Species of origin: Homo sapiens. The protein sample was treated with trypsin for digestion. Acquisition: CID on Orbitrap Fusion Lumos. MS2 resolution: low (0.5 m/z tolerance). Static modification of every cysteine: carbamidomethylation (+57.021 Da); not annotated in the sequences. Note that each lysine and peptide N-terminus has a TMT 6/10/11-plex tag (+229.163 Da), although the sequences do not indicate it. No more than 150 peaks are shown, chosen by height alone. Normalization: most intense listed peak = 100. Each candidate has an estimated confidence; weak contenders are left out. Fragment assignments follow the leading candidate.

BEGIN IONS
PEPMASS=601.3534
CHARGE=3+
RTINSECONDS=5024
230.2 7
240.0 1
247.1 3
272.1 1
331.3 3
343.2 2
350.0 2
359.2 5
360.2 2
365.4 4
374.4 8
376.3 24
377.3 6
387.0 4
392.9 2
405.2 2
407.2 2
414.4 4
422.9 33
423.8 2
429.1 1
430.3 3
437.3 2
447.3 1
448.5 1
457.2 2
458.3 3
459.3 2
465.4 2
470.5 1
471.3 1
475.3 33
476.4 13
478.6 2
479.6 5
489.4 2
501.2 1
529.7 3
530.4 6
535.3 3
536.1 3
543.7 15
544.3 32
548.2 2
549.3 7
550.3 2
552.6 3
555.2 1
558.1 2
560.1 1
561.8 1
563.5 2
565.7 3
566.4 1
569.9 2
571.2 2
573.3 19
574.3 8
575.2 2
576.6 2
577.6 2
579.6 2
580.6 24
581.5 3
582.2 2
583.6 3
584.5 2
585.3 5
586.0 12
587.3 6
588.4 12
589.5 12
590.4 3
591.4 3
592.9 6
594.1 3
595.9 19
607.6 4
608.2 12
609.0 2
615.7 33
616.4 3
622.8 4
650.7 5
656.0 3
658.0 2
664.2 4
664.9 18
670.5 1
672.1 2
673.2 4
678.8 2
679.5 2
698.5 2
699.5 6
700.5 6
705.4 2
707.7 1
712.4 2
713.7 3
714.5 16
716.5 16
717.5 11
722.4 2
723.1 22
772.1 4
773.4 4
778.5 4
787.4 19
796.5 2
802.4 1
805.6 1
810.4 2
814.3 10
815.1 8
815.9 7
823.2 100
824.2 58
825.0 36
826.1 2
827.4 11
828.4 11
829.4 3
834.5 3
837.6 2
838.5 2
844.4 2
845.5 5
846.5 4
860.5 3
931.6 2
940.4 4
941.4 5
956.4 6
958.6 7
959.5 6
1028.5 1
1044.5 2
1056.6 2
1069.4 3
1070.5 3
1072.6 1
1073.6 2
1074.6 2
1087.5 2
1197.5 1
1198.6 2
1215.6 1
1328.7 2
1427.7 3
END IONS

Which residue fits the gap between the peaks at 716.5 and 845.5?
The interval measures 129.0 and matches glutamate (E), residue mass 129.0.

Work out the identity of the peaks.
331.3 -> a1 | 376.3 -> y1 | 377.3 -> y1+i | 422.9 -> b5²⁺ | 430.3 -> a2 | 475.3 -> y2 | 476.4 -> y2+i | 543.7 -> b7²⁺ | 573.3 -> b3 | 574.3 -> b3+i | 588.4 -> y3 | 608.2 -> b8²⁺ | 615.7 -> y8²⁺ | 699.5 -> y4-NH3 | 716.5 -> y4 | 827.4 -> b5-NH3 | 828.4 -> y5-NH3 | 829.4 -> y5-NH3+i | 845.5 -> y5 | 846.5 -> y5+i | 958.6 -> y6

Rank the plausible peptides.
EVDRDIEQIVK
Assignment confidence: secure, 99%
Runners-up: none close

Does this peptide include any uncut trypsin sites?
After R4; 1 in total.